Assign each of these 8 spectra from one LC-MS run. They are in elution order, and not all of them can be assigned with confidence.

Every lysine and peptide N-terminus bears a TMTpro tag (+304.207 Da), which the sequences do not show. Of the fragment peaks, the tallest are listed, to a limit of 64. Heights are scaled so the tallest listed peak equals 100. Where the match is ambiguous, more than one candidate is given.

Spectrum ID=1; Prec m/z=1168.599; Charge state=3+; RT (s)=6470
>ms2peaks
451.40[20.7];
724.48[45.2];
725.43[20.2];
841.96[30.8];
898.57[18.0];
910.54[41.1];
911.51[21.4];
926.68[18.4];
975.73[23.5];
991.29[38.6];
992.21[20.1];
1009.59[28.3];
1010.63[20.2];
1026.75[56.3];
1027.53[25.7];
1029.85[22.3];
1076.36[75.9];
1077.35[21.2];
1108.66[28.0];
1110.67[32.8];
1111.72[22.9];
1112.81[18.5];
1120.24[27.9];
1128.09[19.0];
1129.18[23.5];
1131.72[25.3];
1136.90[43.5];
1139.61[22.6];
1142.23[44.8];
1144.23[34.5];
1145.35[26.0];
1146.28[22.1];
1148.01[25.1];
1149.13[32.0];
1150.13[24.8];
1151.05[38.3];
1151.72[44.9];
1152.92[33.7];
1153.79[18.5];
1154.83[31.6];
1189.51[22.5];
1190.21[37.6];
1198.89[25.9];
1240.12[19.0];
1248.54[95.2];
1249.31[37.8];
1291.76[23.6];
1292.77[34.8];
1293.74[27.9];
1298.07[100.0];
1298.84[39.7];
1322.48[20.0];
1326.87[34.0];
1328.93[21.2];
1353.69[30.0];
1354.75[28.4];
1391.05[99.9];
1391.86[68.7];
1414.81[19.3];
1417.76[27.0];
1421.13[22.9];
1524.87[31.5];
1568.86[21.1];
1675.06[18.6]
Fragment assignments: 724.48 y7 | 910.54 y9 +GE | 1009.59 y10 +V | 1108.66 y11 +V | 1353.69 y14 +SSA | 1322.48 y26^2 | 1029.85 y30^3 | 975.73 b6 | 926.68 b14^2 | 991.29 b15^2 +E | 1026.75 b16^2 +A | 1076.36 b17^2 +V | 1198.89 b20^2 +SSA | 1248.54 b21^2 +V | 1298.07 b22^2 +V | 1391.05 b24^2 +GE | 1675.06 b30^2 | 1110.67 b18-18^2 | 1189.51 b20-18^2 | 725.43 y7 M+1 | 911.51 y9 M+1 | 1010.63 y10 M+1 | 1354.75 y14 M+1
Peptide matches:
* ILTVEDHYYEGGIGEAVSSAVVGEPGITVTH | 90%

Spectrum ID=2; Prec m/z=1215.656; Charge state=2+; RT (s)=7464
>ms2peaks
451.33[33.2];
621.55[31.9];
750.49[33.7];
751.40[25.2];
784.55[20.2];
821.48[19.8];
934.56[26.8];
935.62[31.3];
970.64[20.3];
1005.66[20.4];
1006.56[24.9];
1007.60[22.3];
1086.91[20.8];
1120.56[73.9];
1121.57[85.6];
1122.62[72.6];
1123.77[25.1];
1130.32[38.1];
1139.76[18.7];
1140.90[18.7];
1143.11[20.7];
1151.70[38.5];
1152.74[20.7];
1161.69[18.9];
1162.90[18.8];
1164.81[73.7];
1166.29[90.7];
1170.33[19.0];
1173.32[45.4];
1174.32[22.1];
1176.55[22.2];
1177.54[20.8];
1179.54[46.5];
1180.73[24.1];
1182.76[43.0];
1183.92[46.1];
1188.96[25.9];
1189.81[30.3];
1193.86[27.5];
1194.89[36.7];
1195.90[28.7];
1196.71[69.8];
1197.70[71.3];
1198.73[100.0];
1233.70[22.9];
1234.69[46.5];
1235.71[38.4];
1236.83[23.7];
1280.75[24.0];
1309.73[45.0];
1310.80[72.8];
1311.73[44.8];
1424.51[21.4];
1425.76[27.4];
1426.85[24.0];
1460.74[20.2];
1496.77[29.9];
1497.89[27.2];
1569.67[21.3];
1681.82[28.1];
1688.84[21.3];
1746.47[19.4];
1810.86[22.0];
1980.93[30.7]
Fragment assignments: 451.33 y1 +K | 621.55 y3 +GI | 784.55 y4 +Y | 970.64 y5 +W | 1196.71 y7 +PE | 1309.73 y8 +L | 750.49 b4 | 821.48 b5 +A | 934.56 b6 +L | 1005.66 b7 +A | 1120.56 b8 +D | 1233.70 b9 +L
Peptide matches:
* AMQDALADLPEWYGIK at M+1 | 98%

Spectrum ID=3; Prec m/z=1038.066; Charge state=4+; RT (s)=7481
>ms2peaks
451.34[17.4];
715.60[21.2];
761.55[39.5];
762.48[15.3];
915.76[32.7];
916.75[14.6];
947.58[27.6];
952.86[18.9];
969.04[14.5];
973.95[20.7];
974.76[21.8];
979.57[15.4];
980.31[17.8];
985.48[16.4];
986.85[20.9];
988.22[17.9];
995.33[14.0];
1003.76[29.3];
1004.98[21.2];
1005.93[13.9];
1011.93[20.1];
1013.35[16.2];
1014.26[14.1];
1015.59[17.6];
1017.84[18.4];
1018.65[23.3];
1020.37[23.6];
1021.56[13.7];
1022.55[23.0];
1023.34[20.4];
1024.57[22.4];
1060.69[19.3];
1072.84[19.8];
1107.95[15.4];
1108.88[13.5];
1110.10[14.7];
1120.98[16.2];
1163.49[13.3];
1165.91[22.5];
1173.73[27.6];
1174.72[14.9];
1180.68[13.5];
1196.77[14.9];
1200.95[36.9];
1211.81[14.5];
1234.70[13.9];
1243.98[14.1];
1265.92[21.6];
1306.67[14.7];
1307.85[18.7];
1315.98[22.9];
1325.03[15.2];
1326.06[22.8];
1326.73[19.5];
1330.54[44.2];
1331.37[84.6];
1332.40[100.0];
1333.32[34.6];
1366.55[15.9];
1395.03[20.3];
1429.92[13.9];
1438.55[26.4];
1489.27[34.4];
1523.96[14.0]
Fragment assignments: 451.34 y1 +K | 915.76 y5 | 979.57 y12^2 | 1072.84 y13^2 +W | 1200.95 y16^2 +ANA | 1315.98 y18^2 +TE | 1366.55 y19^2 +T | 1395.03 y20^2 +G | 1438.55 y21^2 +S | 1489.27 y22^2 +T | 761.55 b4 | 947.58 b5 +W | 1060.69 b6 +L | 1173.73 b7 +L | 1003.76 b16^2 | 762.48 b4 M+1 | 916.75 y5 M+1 | 1174.72 b7 M+1
Peptide matches:
* INTQWLLTSGTTEANAWKSTLVGH(+15.99)DTFTK | 55%
* INTQWLLTSGTTEANAW(+15.99)KSTLVGHDTFTK | 10%
Same sequence; the site is what is uncertain.

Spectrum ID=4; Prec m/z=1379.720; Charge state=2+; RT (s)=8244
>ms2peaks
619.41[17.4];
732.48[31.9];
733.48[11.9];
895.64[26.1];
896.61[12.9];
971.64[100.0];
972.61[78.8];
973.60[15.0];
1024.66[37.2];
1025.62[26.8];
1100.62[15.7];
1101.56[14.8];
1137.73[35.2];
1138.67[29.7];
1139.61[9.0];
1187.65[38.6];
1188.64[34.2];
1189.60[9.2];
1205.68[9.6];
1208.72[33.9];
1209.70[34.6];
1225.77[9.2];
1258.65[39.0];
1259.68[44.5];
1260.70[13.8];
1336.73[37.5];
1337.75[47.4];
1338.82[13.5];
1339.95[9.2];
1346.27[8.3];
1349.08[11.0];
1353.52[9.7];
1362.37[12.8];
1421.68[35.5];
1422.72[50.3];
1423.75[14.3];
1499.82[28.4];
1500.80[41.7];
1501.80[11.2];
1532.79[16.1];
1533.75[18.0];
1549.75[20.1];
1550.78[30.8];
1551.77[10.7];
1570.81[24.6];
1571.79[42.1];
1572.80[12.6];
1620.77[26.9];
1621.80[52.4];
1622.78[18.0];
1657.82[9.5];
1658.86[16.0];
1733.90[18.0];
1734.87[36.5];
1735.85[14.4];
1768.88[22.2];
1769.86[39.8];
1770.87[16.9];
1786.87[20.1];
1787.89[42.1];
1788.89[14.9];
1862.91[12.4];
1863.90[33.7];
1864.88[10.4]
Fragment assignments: 971.64 y8 | 1100.62 y9 +E | 1187.65 y10 +S | 1258.65 y11 +A | 1421.68 y12 +Y | 1549.75 y13 +Q | 1620.77 y14 +A | 1733.90 y15 +L | 1862.91 y16 +E | 619.41 b3 +TNV | 732.48 b4 +L | 895.64 b5 +Y | 1024.66 b6 +E | 1137.73 b7 +L | 1208.72 b8 +A | 1336.73 b9 +Q | 1499.82 b10 +Y | 1570.81 b11 +A | 1657.82 b12 +S | 1786.87 b13 +E | 1532.79 y13-17 | 1768.88 b13-18 | 733.48 b4 M+1 | 896.61 b5 M+1 | 972.61 y8 M+1 | 1025.62 b6 M+1 | 1138.67 b7 M+1 | 1188.64 y10 M+1 | 1533.75 y13-17 M+1
Peptide matches:
* TNVLYELAQYASEPSEQELLR at M+1 | 90%
* TNVLYELAQ(+0.98)YASEPSEQELLR | 5%
Deamidation and a 13C precursor both add about 1 Da.

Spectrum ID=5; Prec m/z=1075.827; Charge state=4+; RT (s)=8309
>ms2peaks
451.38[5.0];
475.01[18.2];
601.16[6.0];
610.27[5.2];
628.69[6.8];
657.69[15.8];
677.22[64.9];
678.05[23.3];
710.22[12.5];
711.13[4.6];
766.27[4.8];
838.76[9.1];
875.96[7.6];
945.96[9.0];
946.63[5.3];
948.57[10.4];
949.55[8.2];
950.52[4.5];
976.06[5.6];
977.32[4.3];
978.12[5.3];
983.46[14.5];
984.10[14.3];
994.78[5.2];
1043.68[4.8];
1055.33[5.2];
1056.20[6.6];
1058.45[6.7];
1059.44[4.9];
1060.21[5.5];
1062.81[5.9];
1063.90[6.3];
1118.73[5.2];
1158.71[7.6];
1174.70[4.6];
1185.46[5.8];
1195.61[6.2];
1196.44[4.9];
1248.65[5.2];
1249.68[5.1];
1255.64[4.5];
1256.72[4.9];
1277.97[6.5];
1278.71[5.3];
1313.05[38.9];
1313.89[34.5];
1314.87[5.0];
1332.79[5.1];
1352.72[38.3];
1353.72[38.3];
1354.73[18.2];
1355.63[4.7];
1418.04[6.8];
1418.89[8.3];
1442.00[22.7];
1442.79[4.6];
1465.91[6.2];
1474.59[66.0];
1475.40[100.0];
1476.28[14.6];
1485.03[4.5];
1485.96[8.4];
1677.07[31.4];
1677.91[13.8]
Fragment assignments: 948.57 y10 | 475.01 y10^2 | 1158.71 y12 +PL | 1255.64 y13 +P | 1352.72 y14 +P | 677.22 y14^2 | 1465.91 y15 +L | 838.76 y17^2 +PL | 1485.03 y30^2 | 1677.07 y34^2 | 1418.89 b11 | 710.22 b11^2 | 1248.65 b21^2 | 1313.05 b23^2 +GA | 1418.04 b25^2 +PL | 1474.59 b26^2 +L | 1043.68 y11-18 | 657.69 y7 or b10-18^2 | 1353.72 y14 M+1
Peptide matches:
* LEVSVDGLTLSPDPEERPGAEGAPLLPPPLPPPSPPGSGR at M+1 | 35%

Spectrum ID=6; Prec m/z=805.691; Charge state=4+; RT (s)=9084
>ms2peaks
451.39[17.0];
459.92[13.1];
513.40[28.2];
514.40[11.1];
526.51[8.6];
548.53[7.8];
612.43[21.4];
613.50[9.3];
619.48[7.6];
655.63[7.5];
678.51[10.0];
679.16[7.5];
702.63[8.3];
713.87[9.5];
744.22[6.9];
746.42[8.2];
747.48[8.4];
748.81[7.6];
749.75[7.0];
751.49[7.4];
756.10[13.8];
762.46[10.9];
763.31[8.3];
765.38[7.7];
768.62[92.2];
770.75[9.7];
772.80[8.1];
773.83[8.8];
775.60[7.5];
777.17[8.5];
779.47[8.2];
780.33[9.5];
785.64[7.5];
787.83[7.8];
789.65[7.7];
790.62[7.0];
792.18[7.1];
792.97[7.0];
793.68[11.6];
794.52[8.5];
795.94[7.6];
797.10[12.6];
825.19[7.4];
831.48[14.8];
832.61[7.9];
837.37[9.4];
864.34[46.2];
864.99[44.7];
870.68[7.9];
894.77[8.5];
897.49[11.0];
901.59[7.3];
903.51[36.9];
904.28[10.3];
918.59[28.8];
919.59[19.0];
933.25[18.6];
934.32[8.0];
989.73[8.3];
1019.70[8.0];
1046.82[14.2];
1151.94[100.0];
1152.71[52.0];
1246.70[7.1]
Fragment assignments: 513.40 y5 | 612.43 y6 +V | 825.19 y16^2 | 933.25 y18^2 +SE | 989.73 y19^2 +I | 1046.82 y20^2 +N | 1151.94 y22^2 +PI | 548.53 b3 +VGS | 619.48 b4 +A | 918.59 b7 +ADI | 837.37 b14^2 | 514.40 y5 M+1 | 613.50 y6 M+1 | 919.59 b7 M+1
Peptide matches:
* VGSAADIPINISETDLSLLTATVVPPSGR with a sodium ion in place of a proton (+21.982 Da) (unlocalised) | 40%

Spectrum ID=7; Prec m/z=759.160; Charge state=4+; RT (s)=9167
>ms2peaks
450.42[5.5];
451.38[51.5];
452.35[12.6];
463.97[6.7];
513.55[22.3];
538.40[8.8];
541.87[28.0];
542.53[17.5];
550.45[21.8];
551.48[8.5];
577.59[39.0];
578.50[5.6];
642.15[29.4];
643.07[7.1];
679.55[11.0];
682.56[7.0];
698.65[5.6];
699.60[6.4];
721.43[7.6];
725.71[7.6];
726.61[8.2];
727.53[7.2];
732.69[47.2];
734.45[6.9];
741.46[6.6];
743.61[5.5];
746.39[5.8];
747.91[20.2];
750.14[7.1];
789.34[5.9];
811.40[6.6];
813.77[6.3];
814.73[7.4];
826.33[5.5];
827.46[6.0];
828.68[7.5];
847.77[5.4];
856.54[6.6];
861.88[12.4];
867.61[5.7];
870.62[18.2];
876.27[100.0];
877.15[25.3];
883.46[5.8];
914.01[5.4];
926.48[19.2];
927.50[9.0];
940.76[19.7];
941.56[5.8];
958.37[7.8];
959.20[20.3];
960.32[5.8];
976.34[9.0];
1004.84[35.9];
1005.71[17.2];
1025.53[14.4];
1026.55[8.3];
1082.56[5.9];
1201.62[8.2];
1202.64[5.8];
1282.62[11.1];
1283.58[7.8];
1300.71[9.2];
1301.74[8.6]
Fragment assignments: 451.38 y1 +K | 550.45 y2 +V | 679.55 y3 +E | 883.46 y5 +GF | 827.46 y13^2 | 876.27 y14^2 +P | 976.34 y16^2 +AE | 1004.84 y17^2 +G | 682.56 b3 +VFM | 811.40 b4 +E | 926.48 b5 +D | 1025.53 b6 +V | 513.55 b6^2 | 1082.56 b7 +G | 541.87 b7^2 | 577.59 b8^2 +A | 1282.62 b9 +E | 940.76 y15^2 or y6 | 452.35 y1 M+1 | 927.50 b5 M+1 | 1026.55 b6 M+1 | 1283.58 b9 M+1
Peptide matches:
* VFMEDVGAEPGSILTELGGFEVK at M+1 | 99%

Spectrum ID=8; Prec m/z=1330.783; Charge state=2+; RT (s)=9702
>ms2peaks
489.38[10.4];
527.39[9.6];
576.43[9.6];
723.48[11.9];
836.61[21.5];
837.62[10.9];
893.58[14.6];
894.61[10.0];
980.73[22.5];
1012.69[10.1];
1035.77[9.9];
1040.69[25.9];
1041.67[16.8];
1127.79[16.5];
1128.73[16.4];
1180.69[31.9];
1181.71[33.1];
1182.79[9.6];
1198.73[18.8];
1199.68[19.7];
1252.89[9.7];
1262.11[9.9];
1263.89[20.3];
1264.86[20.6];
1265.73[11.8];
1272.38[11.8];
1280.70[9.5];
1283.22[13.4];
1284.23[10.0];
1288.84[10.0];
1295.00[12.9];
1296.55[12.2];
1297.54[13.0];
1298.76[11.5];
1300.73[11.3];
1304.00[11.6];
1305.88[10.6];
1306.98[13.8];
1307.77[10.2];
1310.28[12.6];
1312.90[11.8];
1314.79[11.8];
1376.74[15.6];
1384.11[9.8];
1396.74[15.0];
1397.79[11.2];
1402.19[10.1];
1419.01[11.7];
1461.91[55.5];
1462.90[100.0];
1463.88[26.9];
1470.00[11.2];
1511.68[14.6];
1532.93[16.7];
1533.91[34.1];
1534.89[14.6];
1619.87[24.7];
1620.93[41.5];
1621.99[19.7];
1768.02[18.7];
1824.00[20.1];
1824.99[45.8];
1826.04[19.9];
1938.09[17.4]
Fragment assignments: 527.39 y5 | 1263.89 y12 | 1461.91 y14 +PT | 1532.93 y15 +A | 1619.87 y16 +S | 1824.00 y18 +GF | 489.38 b2 +AL | 576.43 b3 +S | 723.48 b4 +F | 836.61 b5 +L | 893.58 b6 +G | 1040.69 b7 +F | 1127.79 b8 +S | 1198.73 b9 +A | 1396.74 b11 +PT | 1035.77 y10-18 | 1180.69 b9-18 | 1012.69 a7 | 837.62 b5 M+1 | 894.61 b6 M+1 | 1041.67 b7 M+1 | 1397.79 b11 M+1
Peptide matches:
* ALSFLGFSAPTPIQALTLAPAIR at M+1 | 85%
* ALSFLGFSAPTPIQ(+0.98)ALTLAPAIR | 5%
Deamidation and a 13C precursor both add about 1 Da.

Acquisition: Species of origin: Homo sapiens. Sample details: strain: HEK293T; material: cultured cells; extract: AHA-labelled newly synthesized proteins, streptavidin enrichment. Protein cleavage by trypsin. Fragmentation: CID; instrument: Orbitrap Fusion Lumos. Fragment m/z values are accurate only to about 0.5.